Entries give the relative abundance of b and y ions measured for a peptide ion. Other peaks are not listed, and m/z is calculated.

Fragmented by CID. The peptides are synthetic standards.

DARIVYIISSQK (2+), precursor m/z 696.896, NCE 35
275.171:1 [y2]
338.205:1 [y6^2+]
343.172:2 [b3]
362.203:4 [y3]
416.240:2 [b7^2+]
449.235:11 [y4]
456.257:1 [b4]
469.271:1 [y8^2+]
472.782:1 [b8^2+]
516.298:1 [b9^2+]
555.325:6 [b5]
562.320:9 [y5]
603.864:2 [y10^2+]
623.843:1 [b11^2+]
639.382:100 [y11^2+]
675.404:4 [y6]
718.388:7 [b6]
831.472:18 [b7]
838.467:6 [y7]
937.535:3 [y8]
944.556:24 [b8]
1031.588:7 [b9]
1050.619:4 [y9]
1118.620:6 [b10]
1246.679:8 [b11]

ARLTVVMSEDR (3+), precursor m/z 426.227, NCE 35
171.118:2 [b3^2+]
175.119:4 [y1]
221.642:1 [b4^2+]
228.146:2 [b2]
253.614:25 [y4^2+]
271.176:3 [b5^2+]
290.146:11 [y2]
319.134:79 [y5^2+]
320.711:85 [b6^2+]
341.230:4 [b3]
368.668:37 [y6^2+]
386.231:98 [b7^2+]
419.188:37 [y3]
442.277:6 [b4]
494.268:7 [b9^2+]
506.221:90 [y4]
525.268:7 [y9^2+]
541.346:100 [b5]
551.782:6 [b10^2+]
603.319:3 [y10^2+]
637.261:67 [y5]
640.414:72 [b6]
736.329:2 [y6]
771.455:9 [b7]
936.445:1 [y8]

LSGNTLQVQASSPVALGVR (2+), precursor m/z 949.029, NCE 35
274.187:1 [y2]
331.209:13 [y3]
372.188:1 [b4]
443.261:1 [y9^2+]
444.293:9 [y4]
473.235:3 [b5]
515.330:17 [y5]
586.320:5 [b6]
614.398:2 [y6]
656.373:1 [y13^2+]
711.451:57 [y7]
714.378:8 [b7]
763.438:1 [y15^2+]
798.483:50 [y8]
813.446:17 [b8]
848.971:2 [y17^2+]
885.515:63 [y9]
892.487:2 [y18^2+]
941.505:1 [b9]
956.552:45 [y10]
1012.542:12 [b10]
1084.611:100 [y11]
1099.574:8 [b11]
1183.679:60 [y12]
1186.606:10 [b12]
1283.659:1 [b13]
1311.738:44 [y13]
1382.727:5 [b14]
1424.822:11 [y14]
1453.765:4 [b15]
1525.870:3 [y15]
1566.849:8 [b16]
1623.870:1 [b17]
1639.913:1 [y16]
1696.934:1 [y17]
1722.938:3 [b18]

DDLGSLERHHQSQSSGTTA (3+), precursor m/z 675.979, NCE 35
191.103:1 [y2]
231.061:1 [b2]
292.150:1 [y3]
344.145:1 [b3]
349.172:1 [y4]
401.167:1 [b4]
436.204:2 [y5]
488.199:1 [b5]
502.226:1 [y10^2+]
512.246:1 [b9^2+]
523.236:2 [y6]
580.776:5 [b10^2+]
644.805:10 [b11^2+]
648.806:3 [y12^2+]
651.294:2 [y7]
688.321:1 [b12^2+]
713.327:1 [y13^2+]
730.325:2 [b7]
738.326:2 [y8]
752.350:11 [b13^2+]
769.869:2 [y14^2+]
795.866:8 [b14^2+]
813.385:3 [y15^2+]
839.382:12 [b15^2+]
841.896:19 [y16^2+]
866.385:1 [y9]
867.893:26 [b16^2+]
886.427:1 [b8]
898.438:7 [y17^2+]
918.417:100 [b17^2+]
968.941:18 [b18^2+]
1003.444:1 [y10]
1023.485:1 [b9]
1140.503:1 [y11]
1160.544:1 [b10]
1288.603:1 [b11]
1503.693:1 [b13]

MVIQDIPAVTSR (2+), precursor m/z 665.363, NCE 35
231.116:8 [b2]
262.151:2 [y2]
344.200:8 [b3]
363.199:17 [y3]
372.224:1 [y7^2+]
429.738:1 [y8^2+]
462.267:3 [y4]
472.259:6 [b4]
493.767:6 [y9^2+]
533.304:2 [y5]
550.309:57 [y10^2+]
587.286:16 [b5]
599.843:2 [y11^2+]
630.357:100 [y6]
700.370:32 [b6]
743.441:19 [y7]
797.423:1 [b7]
858.468:42 [y8]
868.460:1 [b8]
967.528:13 [b9]
986.527:33 [y9]
1068.576:3 [b10]
1099.611:11 [y10]
1155.608:1 [b11]
1198.679:1 [y11]

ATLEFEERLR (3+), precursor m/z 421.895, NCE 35
173.092:7 [b2]
175.119:1 [y1]
222.656:1 [y3^2+]
286.176:1 [b3]
287.177:3 [y4^2+]
288.203:1 [y2]
351.698:1 [y5^2+]
415.219:1 [b4]
444.304:1 [y3]
488.740:1 [b8^2+]
489.754:12 [y7^2+]
546.296:100 [y8^2+]
562.287:1 [b5]
573.347:1 [y4]
596.820:7 [y9^2+]
691.330:1 [b6]
849.458:1 [y6]

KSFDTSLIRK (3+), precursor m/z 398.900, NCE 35
147.113:4 [y1]
152.111:1 [y2^2+]
182.105:1 [b3^2+]
208.653:3 [y3^2+]
216.134:1 [b2]
265.195:7 [y4^2+]
290.142:1 [b5^2+]
303.214:4 [y2]
308.711:7 [y5^2+]
333.658:1 [b6^2+]
359.235:100 [y6^2+]
363.203:1 [b3]
390.200:4 [b7^2+]
416.298:22 [y3]
478.230:19 [b4]
490.282:14 [y8^2+]
524.793:14 [b9^2+]
529.382:12 [y4]
533.798:80 [y9^2+]
579.277:2 [b5]
616.414:4 [y5]
666.309:4 [b6]
717.462:2 [y6]
779.393:2 [b7]
832.489:1 [y7]